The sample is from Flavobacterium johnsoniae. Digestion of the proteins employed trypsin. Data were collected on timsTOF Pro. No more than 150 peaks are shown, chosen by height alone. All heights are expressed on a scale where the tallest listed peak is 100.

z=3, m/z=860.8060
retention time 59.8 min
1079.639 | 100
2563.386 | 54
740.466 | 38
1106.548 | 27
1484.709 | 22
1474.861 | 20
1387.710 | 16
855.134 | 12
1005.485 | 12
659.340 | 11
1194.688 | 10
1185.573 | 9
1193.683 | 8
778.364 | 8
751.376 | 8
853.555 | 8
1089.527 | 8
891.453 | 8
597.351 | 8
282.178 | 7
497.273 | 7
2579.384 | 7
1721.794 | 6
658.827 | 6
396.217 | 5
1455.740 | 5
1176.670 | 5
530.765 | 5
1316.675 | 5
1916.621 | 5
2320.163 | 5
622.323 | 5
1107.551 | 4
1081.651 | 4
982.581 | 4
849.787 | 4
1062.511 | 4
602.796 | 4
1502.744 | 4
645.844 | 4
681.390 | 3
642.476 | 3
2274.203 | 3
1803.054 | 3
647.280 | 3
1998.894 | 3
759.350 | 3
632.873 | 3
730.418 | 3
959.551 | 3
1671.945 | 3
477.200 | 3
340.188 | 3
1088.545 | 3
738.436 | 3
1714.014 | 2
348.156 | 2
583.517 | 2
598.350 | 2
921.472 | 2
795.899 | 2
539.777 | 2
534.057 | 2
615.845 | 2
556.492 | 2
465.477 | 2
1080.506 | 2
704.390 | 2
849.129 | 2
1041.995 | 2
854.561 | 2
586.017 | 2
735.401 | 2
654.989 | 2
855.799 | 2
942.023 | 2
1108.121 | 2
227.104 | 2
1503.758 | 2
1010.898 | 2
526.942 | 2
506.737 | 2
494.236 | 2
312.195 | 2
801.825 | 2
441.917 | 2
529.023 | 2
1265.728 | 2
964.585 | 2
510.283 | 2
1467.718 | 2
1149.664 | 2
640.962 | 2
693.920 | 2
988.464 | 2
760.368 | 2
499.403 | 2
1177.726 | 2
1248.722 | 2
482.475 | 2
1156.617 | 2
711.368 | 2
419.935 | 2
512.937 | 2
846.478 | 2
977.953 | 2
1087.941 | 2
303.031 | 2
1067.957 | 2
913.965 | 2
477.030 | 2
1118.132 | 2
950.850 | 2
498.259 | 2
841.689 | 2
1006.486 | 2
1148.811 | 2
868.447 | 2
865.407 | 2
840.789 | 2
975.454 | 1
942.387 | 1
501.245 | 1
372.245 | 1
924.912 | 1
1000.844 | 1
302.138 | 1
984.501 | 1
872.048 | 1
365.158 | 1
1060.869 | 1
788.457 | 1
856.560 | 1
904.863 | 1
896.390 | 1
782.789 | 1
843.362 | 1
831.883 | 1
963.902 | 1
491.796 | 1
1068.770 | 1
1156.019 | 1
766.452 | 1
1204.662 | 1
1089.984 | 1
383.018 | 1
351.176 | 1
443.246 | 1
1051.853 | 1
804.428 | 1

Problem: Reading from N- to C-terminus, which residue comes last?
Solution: R, that is, arginine.

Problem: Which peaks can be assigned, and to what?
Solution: 740.466 is y6, 853.555 is y7 +L, 982.581 is y8 +E, 491.796 is y8++, 1079.639 is y9 +P, 1193.683 is y10 +N, 597.351 is y10++, 632.873 is y11++ +A, 1474.861 is y13 +PI, 788.457 is y14++ +T, 1803.054 is y16 +LN, 348.156 is b3 +SPY, 477.200 is b4 +E, 778.364 is b7 +STL, 891.453 is b8 +L, 1005.485 is b9 +N, 1106.548 is b10 +T, 1316.675 is b12 +PI, 1387.710 is b13 +A, 964.585 is y8-H2O, 1176.670 is y10-NH3, 1671.945 is y15-H2O, 1108.121 is y20-H2O++, 647.280 is b6-H2O, 988.464 is b9-NH3, 1088.545 is b10-H2O, 1089.527 is b10-NH3, 1185.573 is b11-H2O, 1484.709 is b14-NH3, 855.134 is prec-NH3+++, 227.104 is internal PE, 312.195 is internal TPI, 340.188 is internal PEL, 622.323 is internal PIANPE, 854.561 is y7 M+1, 1006.486 is b9 M+1, 1107.551 is b10 M+1, 1194.688 is y10 M+1

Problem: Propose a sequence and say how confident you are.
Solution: SPYESTLLNTPIANPELPLEIIR
Est. probability: 0.99

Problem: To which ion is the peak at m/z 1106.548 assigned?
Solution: m/z 1106.548 is assigned as b10, that is, the first 10 residues (SPYESTLLNT), charge 1+.

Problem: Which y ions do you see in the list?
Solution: y6, y7, y8, y9, y10, y11, y13, y14 and y16.